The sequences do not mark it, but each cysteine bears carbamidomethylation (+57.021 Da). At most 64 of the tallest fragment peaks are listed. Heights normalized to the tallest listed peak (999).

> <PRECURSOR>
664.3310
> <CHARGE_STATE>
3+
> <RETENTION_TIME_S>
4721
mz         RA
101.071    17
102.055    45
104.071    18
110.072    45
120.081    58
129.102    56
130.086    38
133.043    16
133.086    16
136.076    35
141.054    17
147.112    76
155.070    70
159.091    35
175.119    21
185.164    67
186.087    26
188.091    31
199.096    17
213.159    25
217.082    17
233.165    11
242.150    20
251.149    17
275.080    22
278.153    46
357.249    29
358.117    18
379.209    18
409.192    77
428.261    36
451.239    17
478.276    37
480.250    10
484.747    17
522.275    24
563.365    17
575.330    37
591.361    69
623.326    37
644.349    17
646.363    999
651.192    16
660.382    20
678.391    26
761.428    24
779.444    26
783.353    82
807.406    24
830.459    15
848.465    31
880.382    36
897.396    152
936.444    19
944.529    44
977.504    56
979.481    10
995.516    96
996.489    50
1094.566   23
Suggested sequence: VLQHLSTSEVNCTIMMK
Estimated probability: 99%
Competing matches: -
Modified residues: only the fixed ones
Mass error: +1.3 ppm
Cleavages seen: 13 of 16
Source protein: Cilia- and flagella-associated protein 69 (CFAP69, A5D8W1)
Residues: 220-236
Peak annotations:
  101.071 imm(Q)
  102.055 imm(E)
  110.072 imm(H)
  129.102 y(1)-H2O
  130.086 y(1)-NH3
  133.043 imm(C(cam))
  147.112 y(1)
  185.164 a(2)
  213.159 b(2)
  278.153 y(2)
  379.209 int LQH
  409.192 y(3)
  478.276 b(4)
  522.275 y(4)
  563.365 a(5)
  591.361 b(5)
  623.326 y(5)
  660.382 b(6)-H2O
  678.391 b(6)
  761.428 b(7)-H2O
  779.444 b(7)
  783.353 y(6)
  848.465 b(8)-H2O
  897.396 y(7)
  977.504 b(9)-H2O
  995.516 b(9)

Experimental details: The sample under study is from Homo sapiens. Sample details: material: ejaculated spermatozoa. Digestion was done with trypsin. MS/MS fragmentation: HCD.